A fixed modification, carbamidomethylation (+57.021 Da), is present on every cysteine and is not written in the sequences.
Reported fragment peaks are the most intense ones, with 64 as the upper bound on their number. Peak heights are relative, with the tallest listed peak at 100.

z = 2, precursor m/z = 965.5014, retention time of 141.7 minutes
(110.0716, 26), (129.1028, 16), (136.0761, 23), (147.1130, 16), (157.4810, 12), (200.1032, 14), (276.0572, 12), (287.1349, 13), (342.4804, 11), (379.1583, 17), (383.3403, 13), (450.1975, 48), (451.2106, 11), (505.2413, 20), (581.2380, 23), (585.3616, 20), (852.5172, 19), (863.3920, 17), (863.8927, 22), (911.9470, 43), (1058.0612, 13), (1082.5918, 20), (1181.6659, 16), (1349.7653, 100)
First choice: YSQAMPAVTEGPIPEVLK
Probability: 90%
Close rivals: n/a
Modified residues: none
Molecular formula: C87H140N20O27S
Calculated monoisotopic mass: 1928.9918 Da
Precursor mass error: -1.8 ppm
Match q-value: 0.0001
Measured neutral mass: 1928.988 Da
Annotation:
(110.0716, 26) n/a, (129.1028, 16) y1-H2O, (136.0761, 23) Imm-Y, (147.1130, 16) y1, (157.4810, 12) n/a, (200.1032, 14) internal QA, (276.0572, 12) n/a, (287.1349, 13) internal SQA, (342.4804, 11) n/a, (379.1583, 17) b3, (383.3403, 13) n/a, (450.1975, 48) b4, (451.2106, 11) n/a, (505.2413, 20) n/a, (581.2380, 23) b5, (585.3616, 20) y5, (852.5172, 19) y8, (863.3920, 17) n/a, (863.8927, 22) n/a, (911.9470, 43) n/a, (1058.0612, 13) n/a, (1082.5918, 20) y10, (1181.6659, 16) y11, (1349.7653, 100) y13

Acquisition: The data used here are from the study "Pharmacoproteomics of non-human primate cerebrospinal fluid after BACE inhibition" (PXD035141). Sample from Macaca mulatta. The sample: material: cerebrospinal fluid. Peptides were generated by digestion with trypsin. The measurements used Q Exactive as the mass spectrometer and HCD for fragmentation.